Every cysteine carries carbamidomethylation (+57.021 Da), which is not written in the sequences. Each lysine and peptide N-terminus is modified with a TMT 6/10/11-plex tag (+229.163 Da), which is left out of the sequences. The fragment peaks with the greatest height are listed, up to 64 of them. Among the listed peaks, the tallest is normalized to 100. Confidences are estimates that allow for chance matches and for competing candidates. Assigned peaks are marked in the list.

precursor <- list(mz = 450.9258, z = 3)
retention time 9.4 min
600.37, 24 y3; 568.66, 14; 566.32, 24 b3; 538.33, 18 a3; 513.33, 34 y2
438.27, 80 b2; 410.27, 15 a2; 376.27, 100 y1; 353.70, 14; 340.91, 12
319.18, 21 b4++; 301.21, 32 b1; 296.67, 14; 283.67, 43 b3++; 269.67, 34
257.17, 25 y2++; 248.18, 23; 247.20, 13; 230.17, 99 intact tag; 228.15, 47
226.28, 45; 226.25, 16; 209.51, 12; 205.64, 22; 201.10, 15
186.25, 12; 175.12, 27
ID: AHQANSHK 0.99
Mods: only the fixed ones
Molecular formula: C52[13C]8H97N17[15N]2O16
Monoisotopic mass: 1349.7570 Da
Mass error: -1.0 ppm
Share of listed intensity explained: 62%
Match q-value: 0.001
Source protein: Uracil-DNA glycosylase (UNG, P13051)
Protein positions: 220-227
Organism: Homo sapiens
Order not fixed by the main ion series: none

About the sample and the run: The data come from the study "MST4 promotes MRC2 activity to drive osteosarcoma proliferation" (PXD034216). The sample was obtained from Homo sapiens. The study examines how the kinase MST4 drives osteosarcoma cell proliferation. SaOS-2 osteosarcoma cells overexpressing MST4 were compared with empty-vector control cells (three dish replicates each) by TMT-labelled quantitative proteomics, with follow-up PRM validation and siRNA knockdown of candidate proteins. Proteolysis: trypsin. The instrument was Orbitrap Fusion, and the fragmentation method was HCD.